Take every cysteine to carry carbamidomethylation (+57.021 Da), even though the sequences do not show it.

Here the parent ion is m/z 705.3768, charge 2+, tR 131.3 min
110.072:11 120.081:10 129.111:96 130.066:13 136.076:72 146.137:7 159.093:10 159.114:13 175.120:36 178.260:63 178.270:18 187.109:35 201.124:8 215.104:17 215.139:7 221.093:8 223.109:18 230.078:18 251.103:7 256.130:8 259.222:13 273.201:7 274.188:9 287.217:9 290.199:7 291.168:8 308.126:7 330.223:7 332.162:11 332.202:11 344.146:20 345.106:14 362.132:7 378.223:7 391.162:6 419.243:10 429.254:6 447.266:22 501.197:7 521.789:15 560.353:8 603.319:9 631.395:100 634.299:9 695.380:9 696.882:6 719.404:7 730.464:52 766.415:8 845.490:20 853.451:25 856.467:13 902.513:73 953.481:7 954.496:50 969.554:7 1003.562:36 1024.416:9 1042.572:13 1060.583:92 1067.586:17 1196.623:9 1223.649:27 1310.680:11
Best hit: VSYGTGDVPFIVR
P(correct): 0.99
Formula: C65H100N16O19 | Precursor mass error: +2.8 ppm | Bond coverage: 10 of 12 | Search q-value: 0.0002 | Organism: Rhizobium etli | Observed mass: 1408.739 Da | Residues whose order the peaks leave open: P9-I11
Peak assignments:
110.072 11 ?
120.081 10 imm(F)
129.111 96 ?
130.066 13 ?
136.076 72 imm(Y)
146.137 7 ?
159.093 10 ?
159.114 13 a2
175.120 36 y1
178.260 63 ?
178.270 18 ?
187.109 35 b2
201.124 8 ?
215.104 17 int. DV
215.139 7 ?
221.093 8 int. YG
223.109 18 int. SY-CO
230.078 18 ?
251.103 7 int. SY
256.130 8 ?
259.222 13 ?
273.201 7 ?
274.188 9 y2
287.217 9 ?
290.199 7 ?
291.168 8 ?
308.126 7 int. SYG
330.223 7 ?
332.162 11 b3-H2O
332.202 11 ?
344.146 20 ?
345.106 14 ?
362.132 7 ?
378.223 7 ?
391.162 6 ?
419.243 10 ?
429.254 6 ?
447.266 22 ?
501.197 7 ?
521.789 15 y10-H2O++
560.353 8 ?
603.319 9 y11-H2O++
631.395 100 y5
634.299 9 ?
695.380 9 ?
696.882 6 ?
719.404 7 ?
730.464 52 y6
766.415 8 ?
845.490 20 y7
853.451 25 ?
856.467 13 ?
902.513 73 y8
953.481 7 ?
954.496 50 ?
969.554 7 ?
1003.562 36 y9
1024.416 9 ?
1042.572 13 y10-H2O
1060.583 92 y10
1067.586 17 ?
1196.623 9 ?
1223.649 27 y11
1310.680 11 y12

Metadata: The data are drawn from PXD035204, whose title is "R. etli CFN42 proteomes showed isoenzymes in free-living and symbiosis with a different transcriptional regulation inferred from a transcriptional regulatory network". Sample from Rhizobium etli CFN 42. Sample details: strain: CFN42; material: bacteroids from root nodules; setting: symbiosis with Phaseolus vulgaris; time: 18 days post-inoculation. The protein sample was treated with trypsin for digestion. MS2 spectra: HCD, acquired on LTQ.